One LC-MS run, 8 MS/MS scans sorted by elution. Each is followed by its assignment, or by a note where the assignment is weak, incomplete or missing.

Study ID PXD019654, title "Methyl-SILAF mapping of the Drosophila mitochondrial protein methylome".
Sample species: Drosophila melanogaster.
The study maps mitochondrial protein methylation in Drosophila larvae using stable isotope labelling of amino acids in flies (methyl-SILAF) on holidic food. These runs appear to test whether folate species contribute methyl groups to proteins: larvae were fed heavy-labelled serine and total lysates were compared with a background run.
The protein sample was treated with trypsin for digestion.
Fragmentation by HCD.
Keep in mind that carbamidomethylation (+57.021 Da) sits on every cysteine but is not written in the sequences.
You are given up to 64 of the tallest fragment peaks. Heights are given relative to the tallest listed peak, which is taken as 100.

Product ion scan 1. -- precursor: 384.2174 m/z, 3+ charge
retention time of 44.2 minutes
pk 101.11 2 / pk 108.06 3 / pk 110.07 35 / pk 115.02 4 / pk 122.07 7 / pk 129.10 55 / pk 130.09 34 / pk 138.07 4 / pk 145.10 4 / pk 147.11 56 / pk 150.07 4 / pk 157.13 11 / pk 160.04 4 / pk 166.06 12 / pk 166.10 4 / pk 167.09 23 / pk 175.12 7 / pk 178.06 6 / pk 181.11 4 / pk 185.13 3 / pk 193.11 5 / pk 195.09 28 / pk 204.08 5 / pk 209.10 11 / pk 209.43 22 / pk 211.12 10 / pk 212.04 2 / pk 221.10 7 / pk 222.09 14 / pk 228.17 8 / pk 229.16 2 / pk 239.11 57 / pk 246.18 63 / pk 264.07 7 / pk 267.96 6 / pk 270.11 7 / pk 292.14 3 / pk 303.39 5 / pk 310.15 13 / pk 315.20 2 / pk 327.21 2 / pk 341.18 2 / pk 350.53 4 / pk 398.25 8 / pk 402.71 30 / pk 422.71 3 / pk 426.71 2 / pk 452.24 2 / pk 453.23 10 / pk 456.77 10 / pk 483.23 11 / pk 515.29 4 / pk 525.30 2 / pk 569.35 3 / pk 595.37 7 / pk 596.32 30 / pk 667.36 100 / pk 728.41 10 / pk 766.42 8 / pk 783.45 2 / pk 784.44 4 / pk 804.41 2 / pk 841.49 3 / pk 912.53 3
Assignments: 101.11 K immonium, 110.07 H immonium, 129.10 y1-H2O, 130.09 y1-NH3, 147.11 y1, 181.11 y3++, 211.12 a2, 221.10 b2-H2O, 228.17 y2-H2O, 229.16 y2-NH3, 239.11 b2, 246.18 y2, 270.11 internal PGD, 292.14 b3-H2O, 310.15 b3, 327.21 internal LGR, 350.53 y10+++, 398.25 internal ALGR, 453.23 b9++, 456.77 y9++, 515.29 y5, 525.30 y10++, 728.41 y7, 841.49 y8, 912.53 y9
Top candidate: THALGRPGDVK, probability 99%

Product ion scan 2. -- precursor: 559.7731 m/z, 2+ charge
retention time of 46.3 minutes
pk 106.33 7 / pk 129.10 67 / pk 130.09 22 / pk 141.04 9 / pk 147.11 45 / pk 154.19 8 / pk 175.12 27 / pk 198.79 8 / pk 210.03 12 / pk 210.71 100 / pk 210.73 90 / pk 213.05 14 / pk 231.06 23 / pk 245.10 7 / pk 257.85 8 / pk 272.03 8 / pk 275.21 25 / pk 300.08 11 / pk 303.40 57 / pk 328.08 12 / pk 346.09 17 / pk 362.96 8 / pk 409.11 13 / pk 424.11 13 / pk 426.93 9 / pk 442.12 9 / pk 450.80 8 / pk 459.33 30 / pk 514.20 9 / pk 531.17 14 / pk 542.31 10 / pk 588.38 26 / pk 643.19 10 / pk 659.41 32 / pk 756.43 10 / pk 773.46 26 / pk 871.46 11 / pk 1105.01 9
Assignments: 129.10 y1-H2O, 130.09 y1-NH3, 147.11 y1, 213.05 b2-H2O, 231.06 b2, 275.21 y2, 328.08 b3-H2O, 346.09 b3, 442.12 b4-H2O, 459.33 y4, 531.17 b5, 588.38 y5, 643.19 b6-NH3, 659.41 y6, 756.43 y7-NH3, 773.46 y7, 871.46 y8-NH3
Top candidate: [Formyl]-SDDNAEALKK, probability 85%

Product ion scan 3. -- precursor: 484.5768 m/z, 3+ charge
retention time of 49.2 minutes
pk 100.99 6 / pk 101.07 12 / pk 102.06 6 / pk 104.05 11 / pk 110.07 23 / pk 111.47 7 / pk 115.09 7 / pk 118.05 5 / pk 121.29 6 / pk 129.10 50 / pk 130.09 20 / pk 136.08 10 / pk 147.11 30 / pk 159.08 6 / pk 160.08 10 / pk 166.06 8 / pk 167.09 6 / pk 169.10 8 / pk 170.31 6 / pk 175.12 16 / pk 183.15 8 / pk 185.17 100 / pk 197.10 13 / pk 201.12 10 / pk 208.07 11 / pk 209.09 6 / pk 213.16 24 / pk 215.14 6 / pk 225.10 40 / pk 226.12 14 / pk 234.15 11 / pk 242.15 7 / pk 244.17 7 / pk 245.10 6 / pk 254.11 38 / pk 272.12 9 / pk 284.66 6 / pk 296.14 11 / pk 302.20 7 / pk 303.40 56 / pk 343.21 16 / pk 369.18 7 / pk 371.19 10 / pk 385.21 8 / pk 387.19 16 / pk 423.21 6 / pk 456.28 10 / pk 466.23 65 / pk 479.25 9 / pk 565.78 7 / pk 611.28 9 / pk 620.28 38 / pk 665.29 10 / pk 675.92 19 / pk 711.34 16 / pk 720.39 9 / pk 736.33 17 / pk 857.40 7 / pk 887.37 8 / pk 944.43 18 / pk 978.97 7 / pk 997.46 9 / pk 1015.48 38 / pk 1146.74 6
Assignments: 101.07 Q immonium, 110.07 H immonium, 129.10 y1-H2O, 130.09 y1-NH3, 147.11 y1, 185.17 a2, 213.16 b2, 234.15 y2, 296.14 internal SHA, 479.25 y5, 611.28 y12-H2O++, 620.28 y12++, 720.39 y7, 857.40 y8, 944.43 y9, 997.46 y10-H2O, 1015.48 y10
Top candidate: VISHASDLQSSASK and a sodium ion in place of a proton (+21.982 Da), position not fixed by the fragments, probability 90%

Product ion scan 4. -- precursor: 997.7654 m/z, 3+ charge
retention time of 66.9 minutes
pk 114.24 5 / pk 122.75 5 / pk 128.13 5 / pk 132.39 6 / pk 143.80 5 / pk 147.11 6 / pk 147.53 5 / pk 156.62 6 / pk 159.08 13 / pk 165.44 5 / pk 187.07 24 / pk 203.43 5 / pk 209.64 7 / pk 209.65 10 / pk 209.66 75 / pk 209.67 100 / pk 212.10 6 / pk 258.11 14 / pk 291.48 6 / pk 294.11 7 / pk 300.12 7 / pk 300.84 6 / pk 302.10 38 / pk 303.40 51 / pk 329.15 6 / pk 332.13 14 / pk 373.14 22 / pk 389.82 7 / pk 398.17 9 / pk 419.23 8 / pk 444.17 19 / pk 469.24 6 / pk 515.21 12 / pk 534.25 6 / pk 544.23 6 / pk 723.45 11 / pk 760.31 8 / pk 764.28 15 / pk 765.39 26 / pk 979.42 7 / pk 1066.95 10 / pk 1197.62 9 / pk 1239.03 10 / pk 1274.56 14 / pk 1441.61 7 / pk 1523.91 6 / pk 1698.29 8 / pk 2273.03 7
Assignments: 147.11 y1, 159.08 a2, 187.07 b2, 258.11 internal ADA, 302.10 b3, 329.15 internal ADAA, 373.14 b4, 444.17 b5, 515.21 b6, 760.31 b9, 1066.95 y19++, 1239.03 y23++, 1274.56 y24++, 1441.61 y12
Top candidate: DADAAASGTVATDSDTTTDNDKN[Deamidated]FENSEK, probability 30%; DADAAASGTVATDSDTTTDN[Deamidated]DKNFENSEK, probability 30%; DADAAASGTVATDSDTTTDNDKNFEN[Deamidated]SEK, probability 25%

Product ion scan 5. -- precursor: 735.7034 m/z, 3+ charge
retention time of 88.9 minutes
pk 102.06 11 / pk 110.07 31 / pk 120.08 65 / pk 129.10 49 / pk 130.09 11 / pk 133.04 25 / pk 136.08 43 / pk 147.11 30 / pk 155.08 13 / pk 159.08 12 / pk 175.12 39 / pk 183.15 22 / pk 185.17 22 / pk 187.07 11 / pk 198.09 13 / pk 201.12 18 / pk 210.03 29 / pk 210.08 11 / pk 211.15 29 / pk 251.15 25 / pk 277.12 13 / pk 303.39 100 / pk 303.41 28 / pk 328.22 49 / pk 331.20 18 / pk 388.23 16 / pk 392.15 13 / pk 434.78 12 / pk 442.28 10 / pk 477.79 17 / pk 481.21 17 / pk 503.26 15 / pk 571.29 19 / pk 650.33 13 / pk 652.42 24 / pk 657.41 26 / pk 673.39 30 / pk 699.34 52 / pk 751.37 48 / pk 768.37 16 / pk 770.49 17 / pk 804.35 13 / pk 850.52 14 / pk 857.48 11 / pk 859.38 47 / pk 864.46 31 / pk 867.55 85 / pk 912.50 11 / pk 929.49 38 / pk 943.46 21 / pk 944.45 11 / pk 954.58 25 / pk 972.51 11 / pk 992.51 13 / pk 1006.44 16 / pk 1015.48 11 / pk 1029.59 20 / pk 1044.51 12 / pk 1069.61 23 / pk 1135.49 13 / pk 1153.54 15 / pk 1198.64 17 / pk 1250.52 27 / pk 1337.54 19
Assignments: 102.06 E immonium, 120.08 F immonium, 129.10 y1-H2O, 130.09 y1-NH3, 133.04 C(cam) immonium, 147.11 y1, 331.20 y3, 392.15 internal FED, 477.79 y9++, 571.29 b5, 657.41 y6, 699.34 b6, 770.49 y7, 850.52 y8-NH3, 859.38 b7, 867.55 y8, 954.58 y9, 1006.44 b8, 1069.61 y10, 1135.49 b9, 1198.64 y11, 1250.52 b10, 1337.54 b11
Top candidate: RVEGEQCFEDSPIGRLPSK at M+1, probability 99%

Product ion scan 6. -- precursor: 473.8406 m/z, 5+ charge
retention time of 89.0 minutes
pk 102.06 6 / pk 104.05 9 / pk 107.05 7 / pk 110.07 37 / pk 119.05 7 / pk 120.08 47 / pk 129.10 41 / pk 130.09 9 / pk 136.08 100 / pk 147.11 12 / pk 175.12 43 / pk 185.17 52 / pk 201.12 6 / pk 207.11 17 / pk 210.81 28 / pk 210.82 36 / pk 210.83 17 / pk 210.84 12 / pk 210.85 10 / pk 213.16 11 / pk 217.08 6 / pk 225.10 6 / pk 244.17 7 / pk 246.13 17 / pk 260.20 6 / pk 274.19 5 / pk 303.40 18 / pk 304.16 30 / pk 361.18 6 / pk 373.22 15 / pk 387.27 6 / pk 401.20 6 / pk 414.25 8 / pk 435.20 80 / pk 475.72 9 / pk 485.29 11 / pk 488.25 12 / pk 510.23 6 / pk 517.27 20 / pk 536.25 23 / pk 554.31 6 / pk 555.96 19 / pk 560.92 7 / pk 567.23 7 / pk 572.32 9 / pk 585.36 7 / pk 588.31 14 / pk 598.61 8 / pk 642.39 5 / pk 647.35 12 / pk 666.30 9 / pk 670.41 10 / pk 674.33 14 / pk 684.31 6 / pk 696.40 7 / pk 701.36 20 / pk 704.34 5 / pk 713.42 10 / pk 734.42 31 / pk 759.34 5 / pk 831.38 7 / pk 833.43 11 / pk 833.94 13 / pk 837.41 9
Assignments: 102.06 E immonium, 104.05 M immonium, 110.07 H immonium, 136.08 Y immonium, 175.12 y1, 185.17 internal IV-CO, 201.12 internal IS, 213.16 internal IV, 217.08 internal SE, 225.10 internal HS, 304.16 y2, 414.25 b4, 435.20 y3, 485.29 b5, 536.25 y4, 554.31 b6-H2O, 555.96 b16+++, 572.32 b6, 647.35 b12++, 701.36 b7, 833.43 b16++, 833.94 b16++ M+1
Top candidate: RISGASEKDIVHSGLDYTMER at M+1, probability 99%

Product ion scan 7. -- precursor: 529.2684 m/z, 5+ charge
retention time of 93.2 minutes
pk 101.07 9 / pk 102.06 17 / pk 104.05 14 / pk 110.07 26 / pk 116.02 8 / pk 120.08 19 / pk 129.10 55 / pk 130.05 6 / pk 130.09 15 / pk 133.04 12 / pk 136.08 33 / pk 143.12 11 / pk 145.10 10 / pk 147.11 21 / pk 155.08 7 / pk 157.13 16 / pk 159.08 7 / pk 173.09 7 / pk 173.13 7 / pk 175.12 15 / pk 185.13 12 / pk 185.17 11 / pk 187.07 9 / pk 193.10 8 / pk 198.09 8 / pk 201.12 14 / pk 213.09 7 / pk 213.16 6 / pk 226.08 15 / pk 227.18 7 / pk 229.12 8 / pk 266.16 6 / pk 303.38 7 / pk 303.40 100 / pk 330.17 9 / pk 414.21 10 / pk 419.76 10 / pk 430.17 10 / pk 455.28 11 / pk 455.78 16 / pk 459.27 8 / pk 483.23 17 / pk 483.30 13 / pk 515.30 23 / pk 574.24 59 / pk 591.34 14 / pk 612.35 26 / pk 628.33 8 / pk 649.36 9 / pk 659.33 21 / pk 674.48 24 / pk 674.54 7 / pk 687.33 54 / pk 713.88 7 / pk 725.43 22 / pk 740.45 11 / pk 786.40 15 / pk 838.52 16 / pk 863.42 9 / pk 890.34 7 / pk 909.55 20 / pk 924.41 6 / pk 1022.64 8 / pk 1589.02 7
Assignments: 102.06 E immonium, 110.07 H immonium, 129.10 y1-H2O, 130.09 y1-NH3, 133.04 C(cam) immonium, 147.11 y1, 414.21 b4, 419.76 y7++, 455.28 y8++, 455.78 y8++ M+1, 483.30 y4, 574.24 b5, 612.35 y5, 659.33 a6, 687.33 b6, 725.43 y6, 786.40 b7, 838.52 y7, 909.55 y8, 1022.64 y9
Top candidate: ARDACIVENGEENCLALIEAHKK at M+2, probability 95%

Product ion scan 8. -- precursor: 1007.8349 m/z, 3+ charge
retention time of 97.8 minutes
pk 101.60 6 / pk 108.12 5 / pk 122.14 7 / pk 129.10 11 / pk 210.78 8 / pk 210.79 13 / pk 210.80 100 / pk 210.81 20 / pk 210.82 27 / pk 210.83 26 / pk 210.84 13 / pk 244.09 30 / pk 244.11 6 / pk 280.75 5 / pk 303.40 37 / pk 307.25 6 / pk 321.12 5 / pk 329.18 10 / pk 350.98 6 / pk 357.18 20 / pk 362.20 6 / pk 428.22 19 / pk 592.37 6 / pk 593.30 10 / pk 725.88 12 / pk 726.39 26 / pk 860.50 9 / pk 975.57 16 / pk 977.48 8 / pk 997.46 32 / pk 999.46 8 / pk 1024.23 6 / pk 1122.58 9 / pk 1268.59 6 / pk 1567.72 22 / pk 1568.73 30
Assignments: 129.10 y1-H2O, 428.22 b4, 1122.58 y21++
Top candidate: KPSDDSM[Oxidation]KPTAAPRATVESETESVLETK at M+1, probability 60%